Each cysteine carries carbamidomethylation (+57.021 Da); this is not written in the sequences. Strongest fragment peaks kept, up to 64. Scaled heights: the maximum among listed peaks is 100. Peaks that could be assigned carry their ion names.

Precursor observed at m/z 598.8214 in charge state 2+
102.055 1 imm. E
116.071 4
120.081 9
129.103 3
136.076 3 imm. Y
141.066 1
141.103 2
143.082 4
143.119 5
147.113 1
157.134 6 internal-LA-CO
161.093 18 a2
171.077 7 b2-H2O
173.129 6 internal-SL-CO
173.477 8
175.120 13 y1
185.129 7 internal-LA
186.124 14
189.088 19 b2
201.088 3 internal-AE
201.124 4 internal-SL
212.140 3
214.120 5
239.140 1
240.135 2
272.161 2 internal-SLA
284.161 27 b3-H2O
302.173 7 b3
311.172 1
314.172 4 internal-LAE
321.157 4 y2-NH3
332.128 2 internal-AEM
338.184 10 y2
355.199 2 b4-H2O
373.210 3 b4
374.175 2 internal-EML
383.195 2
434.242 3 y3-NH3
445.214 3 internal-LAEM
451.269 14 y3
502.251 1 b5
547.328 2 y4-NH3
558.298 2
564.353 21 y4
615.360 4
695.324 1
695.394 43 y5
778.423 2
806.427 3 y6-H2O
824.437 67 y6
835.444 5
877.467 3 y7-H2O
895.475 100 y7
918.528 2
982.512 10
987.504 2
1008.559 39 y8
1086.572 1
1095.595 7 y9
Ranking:
1. TSLAEMLLYR (prob. 0.99)
Mods: none | Calculated mass: 1195.6271 Da | Precursor mass error: +1.0 ppm | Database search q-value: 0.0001 | Organism: Nitratidesulfovibrio vulgaris | Neutral mass: 1195.628 Da

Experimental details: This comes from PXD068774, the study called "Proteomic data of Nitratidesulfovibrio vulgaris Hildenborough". The biological source of the sample is Nitratidesulfovibrio vulgaris str. Hildenborough. Enzyme: trypsin. Fragmentation: HCD; instrument: Orbitrap Fusion.